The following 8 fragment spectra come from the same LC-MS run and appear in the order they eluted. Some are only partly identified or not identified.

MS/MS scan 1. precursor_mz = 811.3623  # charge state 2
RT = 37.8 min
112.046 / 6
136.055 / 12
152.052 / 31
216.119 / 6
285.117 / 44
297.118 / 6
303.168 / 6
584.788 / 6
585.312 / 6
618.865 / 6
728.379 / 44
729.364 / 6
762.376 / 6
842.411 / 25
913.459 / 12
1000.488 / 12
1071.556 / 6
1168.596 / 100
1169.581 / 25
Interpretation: T(+79.97)NSAPASANPAQEGAR - 55%; alternatively TNS(+79.97)APASANPAQEGAR - 35%
Localization is not certain.
Observed mass: 1620.710 Da
Ions assigned (top candidate): 1168.596 = y12 | 285.117 = b3-H3PO4 | 728.379 = y7 | 842.411 = y8 | 913.459 = y9 | 1000.488 = y10 | 584.788 = y12^2 | 762.376 = precursor-H3PO4^2

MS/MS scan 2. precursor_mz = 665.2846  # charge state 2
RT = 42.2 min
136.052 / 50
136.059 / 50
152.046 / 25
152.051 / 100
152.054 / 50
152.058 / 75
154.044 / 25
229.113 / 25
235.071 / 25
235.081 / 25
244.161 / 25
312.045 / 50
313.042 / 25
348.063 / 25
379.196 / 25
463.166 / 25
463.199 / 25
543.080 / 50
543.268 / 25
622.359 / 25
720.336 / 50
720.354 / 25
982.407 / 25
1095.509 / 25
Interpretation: SM(+15.99)LDM(+15.99)PPTT(+79.97)PK - 70%; alternatively SM(+15.99)LDM(+15.99)PPT(+79.97)TPK - 20%
Localization is not certain.
Observed mass: 1328.555 Da
Ions assigned (top candidate): 720.336 = y6 | 235.071 = b2 | 244.161 = y2 | 622.359 = y6-H3PO4 | 982.407 = y8

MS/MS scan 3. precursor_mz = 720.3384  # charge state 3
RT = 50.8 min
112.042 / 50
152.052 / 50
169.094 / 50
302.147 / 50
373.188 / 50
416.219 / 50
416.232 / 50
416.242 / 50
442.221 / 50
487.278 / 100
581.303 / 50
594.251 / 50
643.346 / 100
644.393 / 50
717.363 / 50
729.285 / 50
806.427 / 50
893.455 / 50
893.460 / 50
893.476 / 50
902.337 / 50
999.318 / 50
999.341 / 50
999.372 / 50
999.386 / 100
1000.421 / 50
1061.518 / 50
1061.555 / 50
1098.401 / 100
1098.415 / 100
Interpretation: RSS(+79.97)EEGTGDVPASYGVAPSGR - 35%; alternatively RS(+79.97)SEEGTGDVPASYGVAPSGR - 35%; alternatively RSSEEGT(+79.97)GDVPASYGVAPSGR - 20%
Localization is not certain.
Observed mass: 2157.993 Da
Ions assigned (top candidate): 643.346 = y7 | 1098.415 = b10 | 302.147 = y3-NH3 | 416.219 = y4 | 717.363 = y15^2 | 806.427 = y8 | 893.455 = y9 | 999.341 = b9 | 1000.421 = b10-H3PO4 | 1061.555 = y11

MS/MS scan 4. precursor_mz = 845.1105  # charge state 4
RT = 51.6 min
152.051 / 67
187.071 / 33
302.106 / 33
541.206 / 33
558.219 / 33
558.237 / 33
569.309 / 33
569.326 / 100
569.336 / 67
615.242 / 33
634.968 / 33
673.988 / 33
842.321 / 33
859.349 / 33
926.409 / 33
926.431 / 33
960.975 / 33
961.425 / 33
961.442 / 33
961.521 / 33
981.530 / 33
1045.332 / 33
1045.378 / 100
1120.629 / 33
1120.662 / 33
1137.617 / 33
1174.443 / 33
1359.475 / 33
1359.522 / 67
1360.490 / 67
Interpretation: NRGDDGEDADENAPS(+79.97)DEEEDPNSNAILRPR - 60%
Observed mass: 3376.413 Da
Ions assigned: 569.326 = y10^2 | 1045.378 = b10 | 1359.522 = b13 | 541.206 = b5-NH3 | 558.219 = b5 | 615.242 = b6 | 961.425 = y16^2 | 1120.629 = y10-NH3 | 1174.443 = b11

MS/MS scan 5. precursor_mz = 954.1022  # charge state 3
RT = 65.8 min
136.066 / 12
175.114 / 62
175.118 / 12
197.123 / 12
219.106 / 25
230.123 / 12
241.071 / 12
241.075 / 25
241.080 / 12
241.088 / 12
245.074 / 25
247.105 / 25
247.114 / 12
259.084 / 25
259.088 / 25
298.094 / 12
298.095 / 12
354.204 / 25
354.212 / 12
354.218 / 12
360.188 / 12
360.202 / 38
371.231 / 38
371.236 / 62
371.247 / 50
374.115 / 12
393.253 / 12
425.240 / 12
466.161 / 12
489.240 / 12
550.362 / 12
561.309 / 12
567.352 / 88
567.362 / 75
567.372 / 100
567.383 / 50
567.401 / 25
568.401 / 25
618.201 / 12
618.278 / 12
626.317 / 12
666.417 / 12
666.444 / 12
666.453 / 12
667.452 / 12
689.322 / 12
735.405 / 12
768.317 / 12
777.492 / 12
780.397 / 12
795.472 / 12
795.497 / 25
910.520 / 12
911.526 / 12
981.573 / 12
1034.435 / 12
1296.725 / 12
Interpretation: M(+15.99)VIEEAEDEDEEEGEEADEVPVPVR - 90%
Mods: oxidation on M1 | Observed mass: 2859.285 Da
Ions assigned: 567.362 = y5 | 371.236 = y3 | 360.202 = b3 | 175.118 = y1 | 247.114 = b2 | 354.212 = y3-NH3 | 393.253 = internal-VPVP | 425.240 = b4-CH4SO | 489.240 = b4 | 618.278 = b5 | 666.417 = y6 | 689.322 = b6 | 795.472 = y7

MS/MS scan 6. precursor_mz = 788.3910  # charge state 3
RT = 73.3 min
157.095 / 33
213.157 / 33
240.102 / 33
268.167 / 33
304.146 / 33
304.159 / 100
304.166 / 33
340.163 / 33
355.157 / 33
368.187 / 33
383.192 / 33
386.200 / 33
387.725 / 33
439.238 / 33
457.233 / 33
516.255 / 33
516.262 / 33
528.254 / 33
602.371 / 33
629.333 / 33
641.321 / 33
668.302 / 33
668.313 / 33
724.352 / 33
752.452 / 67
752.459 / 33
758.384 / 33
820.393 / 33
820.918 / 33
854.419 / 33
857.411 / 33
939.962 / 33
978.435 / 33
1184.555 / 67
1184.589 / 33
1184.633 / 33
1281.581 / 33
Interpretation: GVEGAAPAAPGFGPPDDVELPDER - 90%
Mods: none | Observed mass: 2362.151 Da
Ions assigned: 304.159 = y2 | 1184.555 = y10 | 157.095 = b2 | 457.233 = internal-DVEL | 629.333 = y5 | 724.352 = b9 | 820.393 = y15^2 | 939.962 = y18^2 | 1281.581 = y11

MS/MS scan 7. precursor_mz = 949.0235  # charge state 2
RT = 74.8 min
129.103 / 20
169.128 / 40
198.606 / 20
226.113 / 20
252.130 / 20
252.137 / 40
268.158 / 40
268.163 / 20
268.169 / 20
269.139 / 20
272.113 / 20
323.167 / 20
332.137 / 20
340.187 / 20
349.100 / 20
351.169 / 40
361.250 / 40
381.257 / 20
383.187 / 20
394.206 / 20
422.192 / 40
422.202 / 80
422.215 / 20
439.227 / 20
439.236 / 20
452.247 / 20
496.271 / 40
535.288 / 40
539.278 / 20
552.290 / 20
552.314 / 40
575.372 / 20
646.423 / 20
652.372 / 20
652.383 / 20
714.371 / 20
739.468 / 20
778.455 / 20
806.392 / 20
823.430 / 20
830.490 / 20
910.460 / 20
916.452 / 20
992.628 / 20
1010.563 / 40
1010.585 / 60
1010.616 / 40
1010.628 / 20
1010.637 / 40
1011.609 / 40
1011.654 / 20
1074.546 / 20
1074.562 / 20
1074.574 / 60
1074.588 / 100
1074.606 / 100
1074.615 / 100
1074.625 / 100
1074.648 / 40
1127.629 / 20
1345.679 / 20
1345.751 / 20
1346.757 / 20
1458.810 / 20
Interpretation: GNPVAIDGVPM(+15.99)SPATILTK - 90%
Mods: oxidation on M11 | Observed mass: 1896.032 Da
Ions assigned: 1074.588 = y10 | 422.202 = b5-NH3 | 1010.585 = y10-CH4SO | 351.169 = b4-NH3 | 361.250 = y3 | 535.288 = b6-NH3 | 552.314 = b6 | 129.103 = y1-H2O | 268.163 = internal-PVA | 439.227 = b5 | 575.372 = y5 | 646.423 = y6 | 806.392 = b9-NH3 | 823.430 = b9 | 830.490 = y8 | 1345.679 = y13 | 1458.810 = y14

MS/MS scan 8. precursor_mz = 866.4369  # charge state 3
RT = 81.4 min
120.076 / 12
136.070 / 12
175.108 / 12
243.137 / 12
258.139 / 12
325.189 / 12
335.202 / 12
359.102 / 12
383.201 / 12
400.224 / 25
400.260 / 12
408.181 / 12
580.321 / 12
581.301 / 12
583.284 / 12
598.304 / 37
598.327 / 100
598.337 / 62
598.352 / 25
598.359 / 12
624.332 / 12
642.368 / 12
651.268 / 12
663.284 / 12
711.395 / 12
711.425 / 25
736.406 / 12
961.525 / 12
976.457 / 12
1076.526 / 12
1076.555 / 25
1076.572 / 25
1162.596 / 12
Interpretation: WVDKIYQLM(+15.99)DNVDSYIPTPQR - 90%
Mods: oxidation on M9 | Observed mass: 2596.289 Da
Ions assigned: 598.327 = y5 | 400.224 = y3 | 711.425 = y6 | 383.201 = y3-NH3 | 580.321 = y5-H2O | 581.301 = y5-NH3 | 642.368 = b5 | 961.525 = y8 | 1076.526 = y9

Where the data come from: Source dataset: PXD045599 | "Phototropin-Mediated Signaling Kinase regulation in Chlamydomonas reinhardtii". Organism: Chlamydomonas reinhardtii. The proteins had been digested by trypsin. Data were collected on TripleTOF 5600.